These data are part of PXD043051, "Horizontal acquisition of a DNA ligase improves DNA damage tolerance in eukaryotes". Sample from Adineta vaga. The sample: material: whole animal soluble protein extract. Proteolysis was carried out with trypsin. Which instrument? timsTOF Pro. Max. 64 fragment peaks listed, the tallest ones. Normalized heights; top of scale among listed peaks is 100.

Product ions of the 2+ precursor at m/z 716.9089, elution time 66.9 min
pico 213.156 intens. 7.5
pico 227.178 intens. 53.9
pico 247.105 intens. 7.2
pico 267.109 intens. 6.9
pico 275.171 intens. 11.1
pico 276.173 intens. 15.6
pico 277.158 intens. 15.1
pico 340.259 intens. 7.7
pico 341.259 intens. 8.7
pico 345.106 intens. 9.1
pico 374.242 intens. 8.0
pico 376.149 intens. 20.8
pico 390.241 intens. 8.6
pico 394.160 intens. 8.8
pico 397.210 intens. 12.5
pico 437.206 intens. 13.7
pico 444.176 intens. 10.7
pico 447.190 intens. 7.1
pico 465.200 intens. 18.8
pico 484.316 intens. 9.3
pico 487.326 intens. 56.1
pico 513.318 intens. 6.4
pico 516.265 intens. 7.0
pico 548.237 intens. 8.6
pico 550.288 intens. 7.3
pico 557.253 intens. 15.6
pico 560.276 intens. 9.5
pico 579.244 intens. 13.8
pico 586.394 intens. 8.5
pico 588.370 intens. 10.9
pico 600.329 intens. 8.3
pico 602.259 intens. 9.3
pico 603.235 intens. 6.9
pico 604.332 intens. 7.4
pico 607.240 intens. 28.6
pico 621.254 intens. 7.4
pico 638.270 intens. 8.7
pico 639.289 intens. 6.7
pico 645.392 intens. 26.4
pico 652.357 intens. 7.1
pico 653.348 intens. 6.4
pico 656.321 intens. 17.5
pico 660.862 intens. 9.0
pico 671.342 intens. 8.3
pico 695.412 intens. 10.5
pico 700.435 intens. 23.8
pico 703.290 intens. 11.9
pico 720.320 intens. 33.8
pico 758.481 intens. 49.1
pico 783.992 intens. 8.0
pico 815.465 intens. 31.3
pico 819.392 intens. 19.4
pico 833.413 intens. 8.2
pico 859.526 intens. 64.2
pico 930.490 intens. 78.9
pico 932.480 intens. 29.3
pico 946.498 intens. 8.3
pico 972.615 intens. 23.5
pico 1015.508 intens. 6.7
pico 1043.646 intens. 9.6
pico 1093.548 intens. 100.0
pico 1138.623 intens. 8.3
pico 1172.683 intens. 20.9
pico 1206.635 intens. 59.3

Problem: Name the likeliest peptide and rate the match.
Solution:
  LLLYDDNVLVQK	99%

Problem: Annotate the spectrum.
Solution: b2 at 227.178, y2 at 275.171, b3 at 340.259, int. DDN at 345.106, y3 at 374.242, int. LLY at 390.241, int. DDNV at 444.176, y4 at 487.326, y5 at 586.394, b5-18 at 600.329, y6 at 700.435, y7 at 815.465, y8 at 930.490, b8 at 946.498, y9 at 1093.548, y10 at 1206.635